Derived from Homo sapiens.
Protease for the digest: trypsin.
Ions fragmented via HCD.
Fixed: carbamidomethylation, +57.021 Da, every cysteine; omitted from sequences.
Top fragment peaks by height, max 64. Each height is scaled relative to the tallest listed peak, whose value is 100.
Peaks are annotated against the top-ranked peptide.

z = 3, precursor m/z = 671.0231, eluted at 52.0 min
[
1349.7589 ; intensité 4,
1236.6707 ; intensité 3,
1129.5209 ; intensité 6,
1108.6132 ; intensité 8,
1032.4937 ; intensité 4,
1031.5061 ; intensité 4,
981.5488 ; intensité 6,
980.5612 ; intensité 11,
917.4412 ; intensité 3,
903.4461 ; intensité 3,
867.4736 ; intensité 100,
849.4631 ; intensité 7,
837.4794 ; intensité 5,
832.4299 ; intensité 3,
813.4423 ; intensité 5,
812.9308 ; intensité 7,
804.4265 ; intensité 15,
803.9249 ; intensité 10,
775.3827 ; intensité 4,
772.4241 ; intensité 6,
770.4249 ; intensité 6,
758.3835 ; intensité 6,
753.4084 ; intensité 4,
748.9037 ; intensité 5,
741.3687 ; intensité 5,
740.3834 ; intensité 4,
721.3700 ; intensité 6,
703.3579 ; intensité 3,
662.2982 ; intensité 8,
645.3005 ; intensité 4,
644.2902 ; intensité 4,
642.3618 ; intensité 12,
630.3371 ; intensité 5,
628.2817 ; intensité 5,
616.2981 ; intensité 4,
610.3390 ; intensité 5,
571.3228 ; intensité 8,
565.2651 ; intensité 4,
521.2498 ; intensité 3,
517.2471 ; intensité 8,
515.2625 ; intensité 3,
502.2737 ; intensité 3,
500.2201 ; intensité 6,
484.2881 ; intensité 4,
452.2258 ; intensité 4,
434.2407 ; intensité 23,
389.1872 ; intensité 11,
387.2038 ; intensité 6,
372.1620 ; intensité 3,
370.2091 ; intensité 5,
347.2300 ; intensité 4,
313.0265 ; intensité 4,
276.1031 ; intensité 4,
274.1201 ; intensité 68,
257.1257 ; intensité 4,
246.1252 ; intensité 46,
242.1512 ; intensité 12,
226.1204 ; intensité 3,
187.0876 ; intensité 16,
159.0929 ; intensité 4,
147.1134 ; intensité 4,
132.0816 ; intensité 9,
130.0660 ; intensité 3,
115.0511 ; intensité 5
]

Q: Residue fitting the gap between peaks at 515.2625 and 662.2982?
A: It works out to 147.0357, which fits methionine (M) with oxidation (residue mass 147.0354).

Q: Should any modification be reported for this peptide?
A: Yes. On the peptide: oxidation on M5.

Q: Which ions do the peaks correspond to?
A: [(147.1134, "y1 +K"), (347.2300, "y3 +SL"), (484.2881, "y4 +H"), (571.3228, "y5 +S"), (642.3618, "y6 +A"), (770.4249, "y7 +Q"), (867.4736, "y8 +P"), (434.2407, "y8 2+"), (980.5612, "y9 +L"), (1108.6132, "y10 +Q"), (1236.6707, "y11 +Q"), (1349.7589, "y12 +L"), (748.9037, "y13 2+ +M(+15.99)"), (812.9308, "y14 2+ +Q"), (274.1201, "b2 +SW"), (387.2038, "b3 +I"), (515.2625, "b4 +Q"), (662.2982, "b5 +M(+15.99)"), (775.3827, "b6 +L"), (903.4461, "b7 +Q"), (1031.5061, "b8 +Q"), (849.4631, "y8-H2O"), (740.3834, "y13-NH3 2+"), (803.9249, "y14-H2O 2+"), (804.4265, "y14-NH3 2+"), (644.2902, "b5-H2O"), (246.1252, "a2"), (226.1204, "int PQ"), (242.1512, "int IQ"), (257.1257, "int QQ"), (276.1031, "int QM(+15.99)"), (370.2091, "int LQQ"), (389.1872, "int IQM(+15.99)"), (502.2737, "int IQM(+15.99)L"), (517.2471, "int QM(+15.99)LQ"), (521.2498, "int PQASH"), (159.0929, "imm. W")]

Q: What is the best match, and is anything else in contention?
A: SWIQM(+15.99)LQQLPQASHSLK
Match confidence: 0.99

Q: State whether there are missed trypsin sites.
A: None present.

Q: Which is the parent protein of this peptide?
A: Mitogen-activated protein kinase kinase kinase 4 (MAP3K4, Q9Y6R4), residues 707 to 723.

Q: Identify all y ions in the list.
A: y1, y3, y4, y5, y6, y7, y8, y9, y10, y11, y12, y13 and y14.